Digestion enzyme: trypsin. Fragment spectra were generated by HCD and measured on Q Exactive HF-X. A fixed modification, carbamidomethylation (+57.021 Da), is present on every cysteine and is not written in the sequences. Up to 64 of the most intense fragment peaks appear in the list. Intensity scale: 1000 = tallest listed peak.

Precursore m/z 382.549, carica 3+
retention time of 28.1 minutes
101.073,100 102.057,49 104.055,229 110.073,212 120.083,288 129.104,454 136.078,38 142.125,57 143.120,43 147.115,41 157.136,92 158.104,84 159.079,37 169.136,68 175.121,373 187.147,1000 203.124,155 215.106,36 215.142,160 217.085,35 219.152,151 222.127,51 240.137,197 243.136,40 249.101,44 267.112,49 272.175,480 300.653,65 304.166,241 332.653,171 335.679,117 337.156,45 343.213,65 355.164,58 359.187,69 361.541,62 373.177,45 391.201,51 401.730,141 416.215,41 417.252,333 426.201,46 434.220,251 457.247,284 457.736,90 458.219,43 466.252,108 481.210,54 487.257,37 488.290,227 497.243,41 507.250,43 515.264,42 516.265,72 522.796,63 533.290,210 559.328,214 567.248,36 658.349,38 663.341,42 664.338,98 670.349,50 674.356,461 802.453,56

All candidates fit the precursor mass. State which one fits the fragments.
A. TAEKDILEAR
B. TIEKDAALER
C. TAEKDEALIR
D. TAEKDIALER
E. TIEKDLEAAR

B, TIEKDAALER. Match counts for b and y ions: 4 for A, 12 for B, 3 for C, 6 for D and 8 for E.

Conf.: confident, 99%
Fragment ions: Imm-E at 102.057, y1 at 175.121, a2 at 187.147, b2 at 215.142, internal IE at 243.136, y2 at 304.166, internal EKD-H2O at 355.164, internal EKD at 373.177, y7++ at 401.730, y3 at 417.252, y8-H2O++ at 457.247, y8-NH3++ at 457.736, y8++ at 466.252, y4 at 488.290, y9++ at 522.796, y5 at 559.328, b6 at 658.349, y6 at 674.356, y7 at 802.453